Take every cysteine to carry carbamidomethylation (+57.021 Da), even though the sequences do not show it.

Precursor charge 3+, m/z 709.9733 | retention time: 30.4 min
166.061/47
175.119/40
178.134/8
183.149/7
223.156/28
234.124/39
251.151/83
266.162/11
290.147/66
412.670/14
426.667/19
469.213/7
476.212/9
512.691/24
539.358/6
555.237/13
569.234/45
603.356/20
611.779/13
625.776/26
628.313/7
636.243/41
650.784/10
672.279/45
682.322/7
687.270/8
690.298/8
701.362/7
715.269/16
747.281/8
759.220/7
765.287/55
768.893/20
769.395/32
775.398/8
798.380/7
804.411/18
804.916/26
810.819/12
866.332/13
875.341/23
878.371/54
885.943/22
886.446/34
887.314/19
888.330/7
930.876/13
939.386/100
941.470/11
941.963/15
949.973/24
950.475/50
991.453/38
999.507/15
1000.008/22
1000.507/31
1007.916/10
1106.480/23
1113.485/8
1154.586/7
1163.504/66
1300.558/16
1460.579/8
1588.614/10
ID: IHKECCHGDLLECADDR
Certainty: near certain, 99%
Mods: only the fixed ones; Elemental formula: C84H134N28O31S3; Matched intensity: 57%; Backbone bonds with an ion: 14 of 16; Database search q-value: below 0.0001; From protein: Albumin (ALB, A0A6J2DJK1); Residues: 265-281; Stretches of unproven order: A14-D15
Peak identities: 175.119 is y(1), 290.147 is y(2), 476.212 is y(4), 636.243 is y(5), 765.287 is y(6), 878.371 is y(7), 991.453 is y(8), 1106.480 is y(9), 1163.504 is y(10), 1300.558 is y(11), 650.784 is y(11)^2, 810.819 is y(13)^2, 875.341 is y(14)^2, 939.386 is y(15)^2, 1007.916 is y(16)^2, 672.279 is y(16)^3, 251.151 is b(2), 569.234 is b(9)^2, 625.776 is b(10)^2, 682.322 is b(11)^2, 747.281 is y(6)-H2O, 866.332 is y(14)-H2O^2, 930.876 is y(15)-NH3^2, 223.156 is a(2), 266.162 is internal HK, 555.237 is internal HKEC

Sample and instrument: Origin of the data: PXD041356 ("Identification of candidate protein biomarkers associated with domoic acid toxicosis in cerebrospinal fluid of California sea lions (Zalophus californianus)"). This one is from Zalophus californianus. Proteomics of cerebrospinal fluid from stranded California sea lions to find candidate biomarkers of domoic acid toxicosis. Animals were grouped as acute toxicosis (n=8), chronic toxicosis (n=19) or no toxicosis (n=13), with 40 post-mortem CSF samples analysed label-free. Sample details: material: cerebrospinal fluid; setting: stranded animals in rehabilitation, collected post-mortem. Proteolytic enzyme: trypsin. For these measurements the instrument was Orbitrap Fusion Lumos.